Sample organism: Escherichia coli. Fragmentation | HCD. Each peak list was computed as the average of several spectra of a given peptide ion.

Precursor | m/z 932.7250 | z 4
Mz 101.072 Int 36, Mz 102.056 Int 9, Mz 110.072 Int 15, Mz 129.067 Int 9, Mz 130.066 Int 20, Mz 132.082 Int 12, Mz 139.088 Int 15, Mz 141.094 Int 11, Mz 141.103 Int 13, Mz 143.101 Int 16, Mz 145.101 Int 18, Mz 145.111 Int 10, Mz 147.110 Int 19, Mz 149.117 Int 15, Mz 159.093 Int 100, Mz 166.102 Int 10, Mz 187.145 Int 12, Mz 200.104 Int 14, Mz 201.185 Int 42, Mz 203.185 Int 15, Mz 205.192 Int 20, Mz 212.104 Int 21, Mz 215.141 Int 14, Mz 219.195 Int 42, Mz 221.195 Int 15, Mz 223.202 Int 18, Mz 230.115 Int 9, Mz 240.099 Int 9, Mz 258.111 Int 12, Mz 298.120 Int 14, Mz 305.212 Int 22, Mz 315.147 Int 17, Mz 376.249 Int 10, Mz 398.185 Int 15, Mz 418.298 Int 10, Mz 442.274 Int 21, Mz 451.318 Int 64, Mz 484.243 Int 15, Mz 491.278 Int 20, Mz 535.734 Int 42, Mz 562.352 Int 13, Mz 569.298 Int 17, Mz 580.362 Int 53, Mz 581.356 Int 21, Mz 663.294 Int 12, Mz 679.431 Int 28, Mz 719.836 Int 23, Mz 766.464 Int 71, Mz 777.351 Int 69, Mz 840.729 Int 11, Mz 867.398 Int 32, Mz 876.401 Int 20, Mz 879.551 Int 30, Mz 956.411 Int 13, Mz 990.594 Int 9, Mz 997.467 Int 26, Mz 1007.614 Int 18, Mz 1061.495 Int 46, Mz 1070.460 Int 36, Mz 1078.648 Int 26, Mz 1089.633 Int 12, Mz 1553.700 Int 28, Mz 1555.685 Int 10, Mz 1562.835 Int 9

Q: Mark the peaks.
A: 451.318: y1 +K[+304.2054], 580.362: y2 +E, 679.431: y3 +V, 766.464: y4 +S, 879.551: y5 +L, 1007.614: y6 +Q, 1078.648: y7 +A, 442.274: b1 +[+304.2054]-H, 956.411: b5, 1070.460: b6 +N, 535.734: b6^2+, 663.294: b9^2+ +PTG, 719.836: b10^2+ +I, 1553.700: b11 +D, 777.351: b11^2+, 876.401: b13^2+ +PT, 997.467: b15^2+ +LE, 1061.495: b16^2+ +Q, 562.352: y2-H2O, 867.398: b13-H2O^2+, 187.145: int. TL-CO, 200.104: int. AQ, 212.104: int. NP, 215.141: int. TL, 230.115: int. QT, 240.099: int. EQ-H2O, 258.111: int. EQ, 315.147: int. QW, 484.243: int. PTGID, 569.298: int. PTLEQ, 101.072: immonium Q, 102.056: immonium E, 110.072: immonium H, 159.093: immonium W, 305.212: tag ion, 581.356: y2 isotope

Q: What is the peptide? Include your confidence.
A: {"[+304.2054]-HGC[+57.0215]C[+57.0215]HNPTGIDPTLEQWQTLAQLSVEK[+304.2054]": "almost certain, 99%"}

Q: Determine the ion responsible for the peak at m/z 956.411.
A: Ion b5 is the peak at m/z 956.411: the first 5 residues (HGCCH), charge 1+.

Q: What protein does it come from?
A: Aspartate aminotransferase (aspC, P00509), residues 178 to 204.